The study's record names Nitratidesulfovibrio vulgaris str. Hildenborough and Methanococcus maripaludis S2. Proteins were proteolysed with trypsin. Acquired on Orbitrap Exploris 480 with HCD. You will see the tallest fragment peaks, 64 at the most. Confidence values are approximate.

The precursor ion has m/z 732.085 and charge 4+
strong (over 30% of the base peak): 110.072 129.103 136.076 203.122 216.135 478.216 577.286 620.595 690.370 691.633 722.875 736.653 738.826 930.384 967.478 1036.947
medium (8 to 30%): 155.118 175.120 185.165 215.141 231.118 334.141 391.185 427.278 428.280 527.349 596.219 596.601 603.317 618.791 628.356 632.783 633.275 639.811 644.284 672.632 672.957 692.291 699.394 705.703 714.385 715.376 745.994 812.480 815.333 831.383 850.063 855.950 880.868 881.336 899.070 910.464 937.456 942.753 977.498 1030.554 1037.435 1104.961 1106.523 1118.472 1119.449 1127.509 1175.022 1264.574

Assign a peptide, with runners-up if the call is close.
VMEDVHREMHPDMHDVGGYLVSKDE
Est. probability: 99%
Other candidates: -

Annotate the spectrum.
110.072 Imm-H
136.076 Imm-Y
203.122 a2
216.135 int. SK
231.118 b2
391.185 y3
478.216 y4
577.286 y5
596.219 int. PDMHD
620.595 b15^3+
632.783 b10^2+
672.632 b17^3+
690.370 y6
691.633 b18^3+
738.826 b12^2+
745.994 b19^3+
831.383 y15^2+
899.070 y23^3+
910.464 y8
930.384 b15^2+
942.753 y24^3+
967.478 y9
1036.947 b18^2+
1118.472 b19^2+
1127.509 b9
1175.022 b20^2+
1264.574 b10